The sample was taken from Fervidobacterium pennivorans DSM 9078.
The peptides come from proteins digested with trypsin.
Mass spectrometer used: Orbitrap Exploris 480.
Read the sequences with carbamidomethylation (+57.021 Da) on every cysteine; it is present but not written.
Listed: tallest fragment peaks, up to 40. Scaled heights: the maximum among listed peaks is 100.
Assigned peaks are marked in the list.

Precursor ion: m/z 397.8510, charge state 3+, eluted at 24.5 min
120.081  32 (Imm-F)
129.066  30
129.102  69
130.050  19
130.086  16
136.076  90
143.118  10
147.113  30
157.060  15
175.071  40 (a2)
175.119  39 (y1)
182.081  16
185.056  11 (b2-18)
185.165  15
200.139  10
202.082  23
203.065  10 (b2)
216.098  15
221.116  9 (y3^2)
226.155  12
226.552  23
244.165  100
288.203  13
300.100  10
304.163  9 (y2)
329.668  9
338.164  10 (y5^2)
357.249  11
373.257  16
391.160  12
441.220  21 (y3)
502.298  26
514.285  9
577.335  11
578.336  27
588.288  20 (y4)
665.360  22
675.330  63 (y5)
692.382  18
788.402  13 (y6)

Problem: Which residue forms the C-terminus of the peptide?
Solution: R (arginine).

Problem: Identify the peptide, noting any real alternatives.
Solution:
1. DSSNLSFHER (0.99)

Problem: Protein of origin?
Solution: Transporter (Ferpe_1820, H9UEC8), residues 12 to 21.